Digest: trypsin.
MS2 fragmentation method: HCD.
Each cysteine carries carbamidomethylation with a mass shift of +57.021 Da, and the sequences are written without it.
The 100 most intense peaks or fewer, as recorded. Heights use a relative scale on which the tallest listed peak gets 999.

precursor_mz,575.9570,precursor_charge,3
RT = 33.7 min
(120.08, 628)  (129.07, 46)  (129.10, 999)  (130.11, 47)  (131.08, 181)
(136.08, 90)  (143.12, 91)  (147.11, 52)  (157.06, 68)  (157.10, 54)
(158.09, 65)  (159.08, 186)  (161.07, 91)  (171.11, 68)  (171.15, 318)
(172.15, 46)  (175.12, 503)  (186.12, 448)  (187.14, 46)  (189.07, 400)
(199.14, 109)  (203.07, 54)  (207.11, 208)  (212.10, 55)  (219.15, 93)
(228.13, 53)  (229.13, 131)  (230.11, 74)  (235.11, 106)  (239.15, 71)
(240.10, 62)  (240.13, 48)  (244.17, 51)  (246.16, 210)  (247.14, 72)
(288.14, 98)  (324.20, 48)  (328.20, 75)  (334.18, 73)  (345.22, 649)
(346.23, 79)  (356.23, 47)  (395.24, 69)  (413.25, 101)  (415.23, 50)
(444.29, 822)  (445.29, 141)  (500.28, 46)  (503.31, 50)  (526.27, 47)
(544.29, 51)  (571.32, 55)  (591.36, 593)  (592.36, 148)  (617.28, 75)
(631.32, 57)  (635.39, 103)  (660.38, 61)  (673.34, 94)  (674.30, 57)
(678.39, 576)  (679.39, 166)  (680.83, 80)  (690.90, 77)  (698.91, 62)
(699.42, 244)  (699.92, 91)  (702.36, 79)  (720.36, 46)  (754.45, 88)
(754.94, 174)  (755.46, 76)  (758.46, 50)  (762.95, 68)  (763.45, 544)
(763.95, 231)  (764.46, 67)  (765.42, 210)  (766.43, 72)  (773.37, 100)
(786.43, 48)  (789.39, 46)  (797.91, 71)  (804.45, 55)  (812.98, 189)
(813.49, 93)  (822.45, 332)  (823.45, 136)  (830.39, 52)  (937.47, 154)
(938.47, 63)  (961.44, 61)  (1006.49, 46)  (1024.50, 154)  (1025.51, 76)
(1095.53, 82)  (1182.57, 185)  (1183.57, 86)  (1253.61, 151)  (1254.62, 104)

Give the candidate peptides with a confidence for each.
MGVGKASASDGSSFVVAR
Confidence: 0.99

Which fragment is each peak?
immonium F	120.08
internal-GV-CO	129.10
internal-GV-CO+i	130.11
internal-AS-CO	131.08
internal-VA-CO	143.12
internal-GV	157.10
y1-NH3	158.09
internal-AS	159.08
a2	161.07
internal-VA	171.11
internal-VV-CO	171.15
internal-VV-CO+i	172.15
y1	175.12
internal-GK	186.12
b2	189.07
internal-VV	199.14
internal-SD	203.07
internal-SF-CO	207.11
internal-ASA-H2O	212.10
internal-FV-CO	219.15
y2-NH3	229.13
internal-ASA	230.11
internal-SF	235.11
y2	246.16
internal-FV	247.14
b3	288.14
y3-NH3	328.20
internal-SFV	334.18
y3	345.22
y3+i	346.23
internal-VGKA	356.23
y4	444.29
y4+i	445.29
b6	544.29
y5	591.36
y5+i	592.36
b7	631.32
y6-H2O	660.38
y6	678.39
y6+i	679.39
b8	702.36
y7	765.42
y7+i	766.43
b9	789.39
y17^2	797.91
y8	822.45
y8+i	823.45
y9	937.47
y9+i	938.47
b11	961.44
y10-H2O	1006.49
y10	1024.50
y10+i	1025.51
y11	1095.53
y12	1182.57
y12+i	1183.57
y13	1253.61
y13+i	1254.62

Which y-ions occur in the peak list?
y1, y2, y3, y4, y5, y6, y7, y8, y9, y10, y11, y12, y13 and y17.

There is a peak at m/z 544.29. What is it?
The peak at m/z 544.29 is b6: the first 6 residues (MGVGKA), charge 1+.